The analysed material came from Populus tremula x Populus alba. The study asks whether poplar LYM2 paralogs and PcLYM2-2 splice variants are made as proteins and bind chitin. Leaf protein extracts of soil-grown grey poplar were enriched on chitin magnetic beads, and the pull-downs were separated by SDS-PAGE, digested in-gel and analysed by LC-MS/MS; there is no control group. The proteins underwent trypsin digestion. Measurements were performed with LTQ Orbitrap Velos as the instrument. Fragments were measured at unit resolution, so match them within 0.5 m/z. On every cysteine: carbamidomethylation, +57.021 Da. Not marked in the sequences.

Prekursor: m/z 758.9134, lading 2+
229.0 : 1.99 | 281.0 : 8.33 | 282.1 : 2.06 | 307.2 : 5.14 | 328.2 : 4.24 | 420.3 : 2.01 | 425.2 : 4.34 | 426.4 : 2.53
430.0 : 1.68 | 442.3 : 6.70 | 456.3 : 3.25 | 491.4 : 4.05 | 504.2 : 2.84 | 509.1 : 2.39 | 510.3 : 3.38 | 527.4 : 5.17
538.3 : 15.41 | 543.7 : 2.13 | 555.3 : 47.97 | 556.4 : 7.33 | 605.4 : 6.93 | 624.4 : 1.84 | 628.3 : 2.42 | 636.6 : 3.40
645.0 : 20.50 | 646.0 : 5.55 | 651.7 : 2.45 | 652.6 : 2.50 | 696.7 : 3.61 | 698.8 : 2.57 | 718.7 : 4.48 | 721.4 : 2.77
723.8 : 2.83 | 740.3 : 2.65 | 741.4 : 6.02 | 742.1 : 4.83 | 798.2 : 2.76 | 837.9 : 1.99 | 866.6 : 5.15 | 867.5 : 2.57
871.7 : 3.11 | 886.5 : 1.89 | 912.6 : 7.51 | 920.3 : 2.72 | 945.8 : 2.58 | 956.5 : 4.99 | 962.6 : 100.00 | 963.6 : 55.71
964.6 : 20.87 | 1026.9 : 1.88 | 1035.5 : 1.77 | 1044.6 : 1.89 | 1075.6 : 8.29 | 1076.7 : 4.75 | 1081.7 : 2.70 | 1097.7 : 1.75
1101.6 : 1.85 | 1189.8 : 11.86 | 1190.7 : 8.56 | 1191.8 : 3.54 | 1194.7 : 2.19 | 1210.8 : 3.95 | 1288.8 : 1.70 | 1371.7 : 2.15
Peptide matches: {"DIVNLPFINAICK": "99%"}
PTMs: only the fixed ones
Calculated mass: 1515.8119 Da
Precursor error: +0.2 ppm
Bonds covered: 8 of 12
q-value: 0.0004
Peak annotations: 307.2 is y2, 420.3 is y3, 491.4 is y4, 605.4 is y5, 962.6 is y8, 1075.6 is y9, 1189.8 is y10, 645.0 is y11++, 328.2 is b3, 442.3 is b4, 555.3 is b5, 912.6 is b8, 1097.7 is b10, 1210.8 is b11, 425.2 is b4-NH3, 527.4 is a5, 538.3 is b5-NH3 or y9++, 556.4 is b5 iso1, 963.6 is y8 iso1, 1076.7 is y9 iso1, 1190.7 is y10 iso1